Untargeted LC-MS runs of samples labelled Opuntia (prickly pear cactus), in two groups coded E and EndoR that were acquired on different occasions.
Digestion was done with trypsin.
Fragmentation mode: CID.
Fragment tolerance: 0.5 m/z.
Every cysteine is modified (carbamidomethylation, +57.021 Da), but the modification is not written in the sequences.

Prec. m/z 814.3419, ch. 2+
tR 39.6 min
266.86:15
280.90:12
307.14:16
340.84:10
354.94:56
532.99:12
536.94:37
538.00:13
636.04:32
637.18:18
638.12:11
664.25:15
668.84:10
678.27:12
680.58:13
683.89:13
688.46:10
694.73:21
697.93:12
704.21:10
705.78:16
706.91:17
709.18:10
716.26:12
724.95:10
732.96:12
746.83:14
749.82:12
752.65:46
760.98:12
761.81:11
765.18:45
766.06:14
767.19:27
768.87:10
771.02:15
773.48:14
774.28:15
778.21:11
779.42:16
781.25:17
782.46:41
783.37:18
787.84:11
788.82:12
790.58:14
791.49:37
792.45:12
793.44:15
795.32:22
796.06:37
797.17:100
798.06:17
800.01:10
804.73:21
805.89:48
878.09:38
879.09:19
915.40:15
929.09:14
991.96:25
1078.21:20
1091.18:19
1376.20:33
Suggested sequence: CGNM[Oxidation]ASILEVDDCK (confidence 99%)
PTMs: oxidation on M4; Share of listed intensity explained: 22%; Bonds covered: 7 of 13; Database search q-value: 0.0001; Measured neutral mass: 1626.669 Da
Annotated peaks: 307.14 -> y2 | 532.99 -> b5-NH3 | 536.94 -> y4 | 538.00 -> y4 13C | 636.04 -> y5 | 705.78 -> y12^2 | 732.96 -> b7-NH3 | 765.18 -> y6 | 766.06 -> y6 13C | 878.09 -> y7 | 879.09 -> y7 13C | 1078.21 -> y9 | 1091.18 -> b10